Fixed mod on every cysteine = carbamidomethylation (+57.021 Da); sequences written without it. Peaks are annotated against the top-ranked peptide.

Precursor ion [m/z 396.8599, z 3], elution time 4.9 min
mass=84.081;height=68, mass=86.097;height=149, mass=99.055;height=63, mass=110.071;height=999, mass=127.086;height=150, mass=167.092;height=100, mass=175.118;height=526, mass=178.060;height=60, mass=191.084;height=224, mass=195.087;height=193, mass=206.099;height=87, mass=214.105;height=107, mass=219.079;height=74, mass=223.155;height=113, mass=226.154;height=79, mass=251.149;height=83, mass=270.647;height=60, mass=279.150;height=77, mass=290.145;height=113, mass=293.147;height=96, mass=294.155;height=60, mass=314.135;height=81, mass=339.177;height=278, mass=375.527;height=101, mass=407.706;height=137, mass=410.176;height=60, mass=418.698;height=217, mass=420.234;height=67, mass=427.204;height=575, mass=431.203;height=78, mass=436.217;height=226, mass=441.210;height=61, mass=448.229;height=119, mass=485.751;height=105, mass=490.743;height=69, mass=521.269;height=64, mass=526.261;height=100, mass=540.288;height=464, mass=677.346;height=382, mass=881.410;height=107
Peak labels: y1 +R (175.118) | y2 +D (290.145) | y3 +H (427.204) | y3^2 (214.105) | y4 +I (540.288) | y4^2 (270.647) | y5 +H (677.346) | y5^2 (339.177) | y6^2 +H (407.706) | y7^2 +G (436.217) | y8^2 +V (485.751) | y9^2 +A (521.269) | b2 +M[+15.9949]A (219.079) | y3-NH3 (410.176) | b5-CH4SO (448.229) | b8-H2O (881.410) | b8-H2O^2 (441.210) | a2 (191.084) | precursor-CH4SO^3 (375.527) | GH-CO internal (167.092) | GH internal (195.087) | HI-CO internal (223.155) | HI internal (251.149) | VGH internal (294.155) | imm L/I (86.097) | imm H (110.071)
Putative peptide: M[+15.9949]AVGHHIHDR [99%]
Precursor mass error: -3.3 ppm | Explained intensity: 81% | Bond coverage: 9 of 9 | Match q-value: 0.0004 | Residues the ladder does not order: none

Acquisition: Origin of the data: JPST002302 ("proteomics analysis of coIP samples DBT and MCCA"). In terms of species, the sample is from Mus musculus. Sample details: genotype: wild type; treatment: anti-MCCA antibody pull-down. Proteolytic enzyme: trypsin. These are HCD spectra acquired on Q Exactive.